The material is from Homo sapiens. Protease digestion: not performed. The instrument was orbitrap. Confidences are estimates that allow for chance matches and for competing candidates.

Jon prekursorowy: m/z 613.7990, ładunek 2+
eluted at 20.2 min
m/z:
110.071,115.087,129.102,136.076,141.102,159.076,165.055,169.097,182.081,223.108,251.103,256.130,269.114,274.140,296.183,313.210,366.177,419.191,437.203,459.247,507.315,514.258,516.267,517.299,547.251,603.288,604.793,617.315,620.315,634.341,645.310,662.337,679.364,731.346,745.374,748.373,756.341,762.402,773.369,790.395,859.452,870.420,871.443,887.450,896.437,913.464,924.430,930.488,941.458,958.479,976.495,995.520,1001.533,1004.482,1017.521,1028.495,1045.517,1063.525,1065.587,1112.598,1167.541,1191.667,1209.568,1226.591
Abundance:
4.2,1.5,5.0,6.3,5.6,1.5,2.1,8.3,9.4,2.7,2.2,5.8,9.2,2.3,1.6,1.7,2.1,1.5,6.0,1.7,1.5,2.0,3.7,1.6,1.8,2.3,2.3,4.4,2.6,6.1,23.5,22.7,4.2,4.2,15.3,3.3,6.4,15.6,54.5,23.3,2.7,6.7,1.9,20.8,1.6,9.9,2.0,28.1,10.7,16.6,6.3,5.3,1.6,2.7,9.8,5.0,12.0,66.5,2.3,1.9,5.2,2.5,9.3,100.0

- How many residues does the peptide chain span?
  10 residues long.

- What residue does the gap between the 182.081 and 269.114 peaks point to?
  Gap: 87.033 | Match: serine (S) | Residue mass: 87.032

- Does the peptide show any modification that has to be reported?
  No reportable modification.

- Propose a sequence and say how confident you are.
  RRYGEQPASY
P(correct): 0.99

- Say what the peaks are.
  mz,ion
182.081,y1+
269.114,y2+
437.203,y4+
313.210,b2+
662.337,b5+
790.395,b6+
887.450,b7+
958.479,b8+
1045.517,b9+
251.103,y2-H2O+
419.191,y4-H2O+
547.251,y5-H2O+
296.183,b2-NH3+
459.247,b3-NH3+
516.267,b4-NH3+
645.310,b5-NH3+
773.369,b6-NH3+
870.420,b7-NH3+
941.458,b8-NH3+
1028.495,b9-NH3+
514.258,b9-H2O++
634.341,a5+
762.402,a6+
859.452,a7+
930.488,a8+
1017.521,a9+
604.793,precursor-H2O++
1226.591,precursor+
256.130,PAS internal
136.076,imm Y

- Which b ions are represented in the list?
  b2, b5, b6, b7, b8 and b9.

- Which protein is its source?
  Akirin-2 (AKIRIN2, Q53H80), residues 192 to 201.